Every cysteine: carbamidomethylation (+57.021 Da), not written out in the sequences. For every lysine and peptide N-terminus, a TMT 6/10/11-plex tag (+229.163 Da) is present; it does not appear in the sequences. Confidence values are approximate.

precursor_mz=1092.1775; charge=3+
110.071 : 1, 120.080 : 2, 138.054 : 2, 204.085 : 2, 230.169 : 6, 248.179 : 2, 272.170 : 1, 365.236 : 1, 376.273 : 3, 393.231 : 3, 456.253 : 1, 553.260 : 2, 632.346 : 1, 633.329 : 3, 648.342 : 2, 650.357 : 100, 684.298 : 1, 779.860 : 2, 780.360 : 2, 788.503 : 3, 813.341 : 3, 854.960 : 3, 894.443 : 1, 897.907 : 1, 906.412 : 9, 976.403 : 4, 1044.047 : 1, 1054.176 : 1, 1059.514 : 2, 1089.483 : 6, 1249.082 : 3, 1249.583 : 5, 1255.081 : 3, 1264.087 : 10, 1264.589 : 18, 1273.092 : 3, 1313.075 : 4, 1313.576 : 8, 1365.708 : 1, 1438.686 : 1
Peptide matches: {"YCMEYIPESRPSS[Phospho]PTAFALDPPPSPR": 0.75, "YCMEYIPESRPS[Phospho]SPTAFALDPPPSPR": 0.10}
Organism: Danio rerio | Precursor neutral mass: 3273.511 Da
Peak assignments (first sequence):
m/z 650.357: y6
m/z 1264.589: b20-H3PO4++ iso1
m/z 1264.087: b20-H3PO4++
m/z 906.412: b13-H3PO4++
m/z 1313.576: b20++ iso1
m/z 1089.483: b6
m/z 230.169: tag ion
m/z 976.403: b5
m/z 1313.075: b20++
m/z 813.341: b4
m/z 393.231: b1
m/z 633.329: y6-NH3
m/z 780.360: b10++ iso1
m/z 120.080: imm F
m/z 779.860: b10++
m/z 553.260: b2
m/z 1059.514: precursor-H3PO4+++
m/z 272.170: y2
m/z 632.346: y6-H2O
m/z 1365.708: y13
m/z 365.236: a1
m/z 456.253: y4
m/z 684.298: b3

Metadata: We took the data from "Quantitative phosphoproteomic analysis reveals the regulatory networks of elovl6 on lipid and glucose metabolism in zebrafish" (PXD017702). The sample originates from Danio rerio. Liver lysis in 8 M urea, trypsin digestion, TMT labelling and pooling, high-pH reverse-phase fractionation into 6 fractions, IMAC phosphopeptide enrichment; nanoLC (EASY-nLC 1000) Q Exactive Plus DDA, HCD. Sample details: material: liver; extract: IMAC phosphopeptide enrichment; tmt mix: wild type and elovl6 knockout livers. Protease used: trypsin. Fragment spectra were generated by HCD and measured on Q Exactive Plus.